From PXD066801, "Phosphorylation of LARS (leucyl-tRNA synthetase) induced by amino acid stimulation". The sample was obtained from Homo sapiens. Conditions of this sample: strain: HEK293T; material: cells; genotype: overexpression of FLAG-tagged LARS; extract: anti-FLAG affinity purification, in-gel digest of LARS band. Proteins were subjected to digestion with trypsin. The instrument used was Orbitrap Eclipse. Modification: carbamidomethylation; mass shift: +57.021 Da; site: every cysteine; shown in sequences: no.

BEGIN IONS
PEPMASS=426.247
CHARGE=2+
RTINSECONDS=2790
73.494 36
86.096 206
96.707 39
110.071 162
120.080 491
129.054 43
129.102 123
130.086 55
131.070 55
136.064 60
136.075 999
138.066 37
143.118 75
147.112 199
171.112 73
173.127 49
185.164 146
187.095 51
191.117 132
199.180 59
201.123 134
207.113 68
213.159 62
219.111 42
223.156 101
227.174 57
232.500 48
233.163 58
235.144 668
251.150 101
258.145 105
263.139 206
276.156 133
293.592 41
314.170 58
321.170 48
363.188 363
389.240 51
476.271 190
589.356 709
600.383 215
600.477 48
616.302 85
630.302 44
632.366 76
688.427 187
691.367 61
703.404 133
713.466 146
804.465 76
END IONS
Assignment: YVLLSEK - firm
Theoretical neutral mass: 850.4800 Da
Matched intensity: 63%
From protein: 60 kDa heat shock protein, mitochondrial (HSPD1, P10809)
Residues: 243-249
Measured neutral mass: 850.479 Da
Peptide ends: one end was not made by the enzyme
Fragment annotation:
  86.10 imm. L/I
  129.10 y1-H2O
  130.09 y1-NH3
  136.08 imm. Y
  147.11 y1
  173.13 int(LS-CO)
  185.16 int(VL-CO)
  199.18 int(LL-CO)
  201.12 int(LS)
  213.16 int(VL)
  227.17 int(LL)
  235.14 a2
  258.15 y2-H2O
  263.14 b2
  276.16 y2
  363.19 y3
  476.27 y4
  589.36 y5
  688.43 y6